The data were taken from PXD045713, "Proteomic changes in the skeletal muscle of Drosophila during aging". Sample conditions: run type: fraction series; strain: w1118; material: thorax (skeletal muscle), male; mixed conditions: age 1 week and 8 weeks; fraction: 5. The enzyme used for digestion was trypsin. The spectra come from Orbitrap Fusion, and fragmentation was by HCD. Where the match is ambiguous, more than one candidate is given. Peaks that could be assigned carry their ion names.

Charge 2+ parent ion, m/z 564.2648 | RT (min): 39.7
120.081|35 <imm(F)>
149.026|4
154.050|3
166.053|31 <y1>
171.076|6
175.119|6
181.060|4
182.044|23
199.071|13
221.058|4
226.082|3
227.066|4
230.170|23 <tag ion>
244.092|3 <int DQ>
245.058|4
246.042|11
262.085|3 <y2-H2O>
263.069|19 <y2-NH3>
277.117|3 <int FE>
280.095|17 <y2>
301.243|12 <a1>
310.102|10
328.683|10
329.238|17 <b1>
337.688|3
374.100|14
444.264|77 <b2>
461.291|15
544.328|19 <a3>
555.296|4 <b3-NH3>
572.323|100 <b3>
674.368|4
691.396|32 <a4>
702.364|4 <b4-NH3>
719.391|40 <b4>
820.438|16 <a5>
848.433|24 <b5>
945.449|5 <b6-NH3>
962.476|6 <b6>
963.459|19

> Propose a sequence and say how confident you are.
[+229.1629]-VDQFENM[+15.9949]
Assignment confidence: near certain, 99%